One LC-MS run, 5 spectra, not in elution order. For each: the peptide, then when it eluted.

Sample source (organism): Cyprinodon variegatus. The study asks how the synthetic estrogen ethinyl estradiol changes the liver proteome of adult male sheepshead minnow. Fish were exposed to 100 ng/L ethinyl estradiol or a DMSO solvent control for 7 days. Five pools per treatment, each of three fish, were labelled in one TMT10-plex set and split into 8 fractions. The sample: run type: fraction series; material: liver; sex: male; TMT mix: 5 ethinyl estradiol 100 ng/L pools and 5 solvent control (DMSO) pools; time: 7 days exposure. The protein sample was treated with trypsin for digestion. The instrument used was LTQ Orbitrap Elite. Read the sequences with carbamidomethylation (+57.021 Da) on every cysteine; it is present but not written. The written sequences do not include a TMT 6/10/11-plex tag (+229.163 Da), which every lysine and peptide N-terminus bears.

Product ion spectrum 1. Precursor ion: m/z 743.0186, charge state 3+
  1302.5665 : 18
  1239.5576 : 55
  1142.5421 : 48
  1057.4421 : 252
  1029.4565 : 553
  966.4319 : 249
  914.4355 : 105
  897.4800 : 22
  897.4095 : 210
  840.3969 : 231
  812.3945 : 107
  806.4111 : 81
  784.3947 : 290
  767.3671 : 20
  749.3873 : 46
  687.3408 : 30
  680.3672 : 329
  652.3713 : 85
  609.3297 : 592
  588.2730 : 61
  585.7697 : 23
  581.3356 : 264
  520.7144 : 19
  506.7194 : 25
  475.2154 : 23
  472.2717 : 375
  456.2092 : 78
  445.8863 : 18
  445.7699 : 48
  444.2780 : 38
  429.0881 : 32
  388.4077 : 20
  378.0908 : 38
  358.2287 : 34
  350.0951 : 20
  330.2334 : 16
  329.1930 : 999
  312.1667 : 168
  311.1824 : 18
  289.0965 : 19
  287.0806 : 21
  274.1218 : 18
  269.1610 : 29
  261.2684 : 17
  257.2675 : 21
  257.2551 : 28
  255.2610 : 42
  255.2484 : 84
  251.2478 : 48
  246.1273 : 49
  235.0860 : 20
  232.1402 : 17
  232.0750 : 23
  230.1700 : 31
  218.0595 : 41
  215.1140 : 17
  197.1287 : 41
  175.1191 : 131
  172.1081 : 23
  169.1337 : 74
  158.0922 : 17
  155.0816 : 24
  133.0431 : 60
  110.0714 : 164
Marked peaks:
175.1191 → y1 +R
232.1402 → y2 +G
329.1930 → y3 +P
588.2730 → y6 +SGD
687.3408 → y7 +V
784.3947 → y8 +P
897.4800 → y9 +I
358.2287 → b2 +GA
472.2717 → b3 +N
609.3297 → b4 +H
680.3672 → b5 +A
840.3969 → b6 +C
1057.4421 → b8 +GC
585.7697 → b9²⁺ +I
158.0922 → y1-NH3
215.1140 → y2-NH3
311.1824 → y3-H2O
312.1667 → y3-NH3
767.3671 → y8-NH3
520.7144 → b8-NH3²⁺
330.2334 → a2
444.2780 → a3
581.3356 → a4
652.3713 → a5
1029.4565 → a8
155.0816 → int(PG)
169.1337 → int(PV-CO)
197.1287 → int(PV)
218.0595 → int(CG)
232.0750 → int(AC)
246.1273 → int(CI-CO)
274.1218 → int(CI)
289.0965 → int(ACG)
378.0908 → int(CGC)
456.2092 → int(PVSGD)
110.0714 → imm(H)
133.0431 → imm(C(cam))
230.1700 → intact tag
Likeliest peptide: GANHACGCICIPVSGDPGR
Match confidence: 99%
Elution time: 79.9 minutes

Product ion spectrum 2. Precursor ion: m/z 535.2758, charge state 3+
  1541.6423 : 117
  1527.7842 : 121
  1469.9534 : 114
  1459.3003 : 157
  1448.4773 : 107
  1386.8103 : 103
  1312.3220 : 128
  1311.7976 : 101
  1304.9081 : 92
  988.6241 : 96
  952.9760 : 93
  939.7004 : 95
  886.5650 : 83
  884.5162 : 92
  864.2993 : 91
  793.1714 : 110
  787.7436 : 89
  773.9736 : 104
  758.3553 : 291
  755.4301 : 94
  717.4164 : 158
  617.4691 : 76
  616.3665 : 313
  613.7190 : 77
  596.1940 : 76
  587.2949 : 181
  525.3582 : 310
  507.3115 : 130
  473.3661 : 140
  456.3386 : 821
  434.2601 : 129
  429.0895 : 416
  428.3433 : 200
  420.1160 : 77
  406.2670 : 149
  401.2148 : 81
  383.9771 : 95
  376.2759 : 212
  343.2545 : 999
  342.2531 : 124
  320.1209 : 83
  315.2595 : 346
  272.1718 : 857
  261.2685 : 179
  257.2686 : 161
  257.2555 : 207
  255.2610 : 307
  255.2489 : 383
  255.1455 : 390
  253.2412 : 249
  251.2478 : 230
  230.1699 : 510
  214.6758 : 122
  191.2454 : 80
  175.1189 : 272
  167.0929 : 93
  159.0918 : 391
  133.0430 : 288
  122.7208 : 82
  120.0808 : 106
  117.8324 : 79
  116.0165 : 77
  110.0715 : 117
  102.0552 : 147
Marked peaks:
175.1189 → y1 +R
272.1718 → y2 +P
401.2148 → y3 +E
587.2949 → y4 +W
758.3553 → y6 +GN
343.2545 → b1 +I
456.3386 → b2 +I
616.3665 → b3 +C
717.4164 → b4 +T
255.1455 → y2-NH3
315.2595 → a1
428.3433 → a2
102.0552 → imm(E)
133.0430 → imm(C(cam))
159.0918 → imm(W)
230.1699 → intact tag
Likeliest peptide: IICTEGNWEPR
Match confidence: 99%
Elution time: 110.4 minutes

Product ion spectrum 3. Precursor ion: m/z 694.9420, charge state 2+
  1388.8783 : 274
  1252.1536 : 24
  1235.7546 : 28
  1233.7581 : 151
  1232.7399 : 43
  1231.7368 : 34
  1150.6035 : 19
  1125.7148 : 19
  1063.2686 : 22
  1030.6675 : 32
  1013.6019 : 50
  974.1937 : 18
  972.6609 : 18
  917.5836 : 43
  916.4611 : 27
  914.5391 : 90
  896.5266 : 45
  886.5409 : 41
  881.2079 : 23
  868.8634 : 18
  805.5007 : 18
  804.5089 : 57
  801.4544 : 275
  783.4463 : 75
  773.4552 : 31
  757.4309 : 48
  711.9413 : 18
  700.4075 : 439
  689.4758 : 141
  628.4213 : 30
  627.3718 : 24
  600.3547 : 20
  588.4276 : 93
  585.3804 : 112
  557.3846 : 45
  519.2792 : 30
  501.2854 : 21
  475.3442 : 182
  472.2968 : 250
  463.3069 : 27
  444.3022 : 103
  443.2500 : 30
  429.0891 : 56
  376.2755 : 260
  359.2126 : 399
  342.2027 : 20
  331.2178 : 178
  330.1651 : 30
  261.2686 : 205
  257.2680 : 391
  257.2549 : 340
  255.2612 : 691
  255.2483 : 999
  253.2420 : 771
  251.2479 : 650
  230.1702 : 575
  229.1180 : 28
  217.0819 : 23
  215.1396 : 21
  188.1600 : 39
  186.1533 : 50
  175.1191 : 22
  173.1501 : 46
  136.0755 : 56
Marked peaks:
376.2755 → y1 +K
475.3442 → y2 +V
588.4276 → y3 +I
689.4758 → y4 +T
804.5089 → y5 +D
917.5836 → y6 +L
1030.6675 → y7 +L
359.2126 → b1 +E
472.2968 → b2 +L
585.3804 → b3 +L
700.4075 → b4 +D
801.4544 → b5 +T
914.5391 → b6 +I
1013.6019 → b7 +V
783.4463 → b5-H2O
896.5266 → b6-H2O
331.2178 → a1
444.3022 → a2
557.3846 → a3
773.4552 → a5
886.5409 → a6
1388.8783 → parent
330.1651 → int(LDT)
342.2027 → int(LLD)
443.2500 → int(LLDT)
230.1702 → intact tag
Likeliest peptide: ELLDTIVK
Match confidence: 99%
Elution time: 133.3 minutes

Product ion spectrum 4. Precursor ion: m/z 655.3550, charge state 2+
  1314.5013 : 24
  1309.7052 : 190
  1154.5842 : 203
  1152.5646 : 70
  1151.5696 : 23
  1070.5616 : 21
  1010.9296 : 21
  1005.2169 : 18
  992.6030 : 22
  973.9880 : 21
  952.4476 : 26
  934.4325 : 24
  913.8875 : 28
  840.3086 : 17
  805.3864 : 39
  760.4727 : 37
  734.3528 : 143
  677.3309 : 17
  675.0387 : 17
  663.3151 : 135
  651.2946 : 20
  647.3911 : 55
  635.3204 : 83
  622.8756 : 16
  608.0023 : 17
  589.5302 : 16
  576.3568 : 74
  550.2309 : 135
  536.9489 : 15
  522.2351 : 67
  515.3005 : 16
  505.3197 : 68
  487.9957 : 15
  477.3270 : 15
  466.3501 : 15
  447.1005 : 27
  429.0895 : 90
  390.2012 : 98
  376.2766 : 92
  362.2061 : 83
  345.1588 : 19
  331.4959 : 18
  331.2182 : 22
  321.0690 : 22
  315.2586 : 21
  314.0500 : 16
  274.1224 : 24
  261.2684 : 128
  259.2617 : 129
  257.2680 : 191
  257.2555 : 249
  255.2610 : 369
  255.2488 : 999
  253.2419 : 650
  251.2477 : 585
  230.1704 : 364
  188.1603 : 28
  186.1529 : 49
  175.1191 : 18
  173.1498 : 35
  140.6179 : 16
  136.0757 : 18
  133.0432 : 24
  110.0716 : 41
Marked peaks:
376.2766 → y1 +K
505.3197 → y2 +E
576.3568 → y3 +A
647.3911 → y4 +A
760.4727 → y5 +L
390.2012 → b1 +C
550.2309 → b2 +C
663.3151 → b3 +L
734.3528 → b4 +A
805.3864 → b5 +A
934.4325 → b6 +E
362.2061 → a1
522.2351 → a2
635.3204 → a3
1309.7052 → parent
133.0432 → imm(C(cam))
230.1704 → intact tag
Likeliest peptide: CCLAAEK
Match confidence: 99%
Elution time: 69.1 minutes

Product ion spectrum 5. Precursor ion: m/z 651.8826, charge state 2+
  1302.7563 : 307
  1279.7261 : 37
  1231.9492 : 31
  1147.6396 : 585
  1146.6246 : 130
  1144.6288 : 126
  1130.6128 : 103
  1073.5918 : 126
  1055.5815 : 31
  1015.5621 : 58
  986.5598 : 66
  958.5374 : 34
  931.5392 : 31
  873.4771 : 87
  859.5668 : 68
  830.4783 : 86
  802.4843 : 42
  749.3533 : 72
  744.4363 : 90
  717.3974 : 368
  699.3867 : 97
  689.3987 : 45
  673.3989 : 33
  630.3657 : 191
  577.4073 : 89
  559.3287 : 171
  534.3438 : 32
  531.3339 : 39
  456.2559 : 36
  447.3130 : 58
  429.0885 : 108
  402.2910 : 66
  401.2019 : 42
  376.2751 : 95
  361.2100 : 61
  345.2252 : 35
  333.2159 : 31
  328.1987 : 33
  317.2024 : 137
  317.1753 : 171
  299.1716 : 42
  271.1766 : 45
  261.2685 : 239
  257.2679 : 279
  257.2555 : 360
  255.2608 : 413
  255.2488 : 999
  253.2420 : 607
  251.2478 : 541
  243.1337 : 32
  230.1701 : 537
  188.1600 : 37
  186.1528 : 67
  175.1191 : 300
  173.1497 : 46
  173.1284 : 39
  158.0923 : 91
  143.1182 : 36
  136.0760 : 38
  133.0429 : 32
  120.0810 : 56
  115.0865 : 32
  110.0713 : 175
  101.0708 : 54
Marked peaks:
175.1191 → y1 +R
345.2252 → y3 +GL
673.3989 → y6 +SIQ
744.4363 → y7 +A
873.4771 → y8 +E
986.5598 → y9 +L
317.2024 → b1 +S
559.3287 → b3 +LE
630.3657 → b4 +A
717.3974 → b5 +S
830.4783 → b6 +I
958.5374 → b7 +Q
1015.5621 → b8 +G
158.0923 → y1-NH3
271.1766 → y2-NH3
328.1987 → y3-NH3
456.2559 → y4-NH3
699.3867 → b5-H2O
402.2910 → a2
531.3339 → a3
689.3987 → a5
802.4843 → a6
1302.7563 → parent
299.1716 → int(IQG)
401.2019 → int(LEAS)
101.0708 → imm(Q)
230.1701 → intact tag
Likeliest peptide: SLEASIQGLR
Match confidence: 99%
Elution time: 106.0 minutes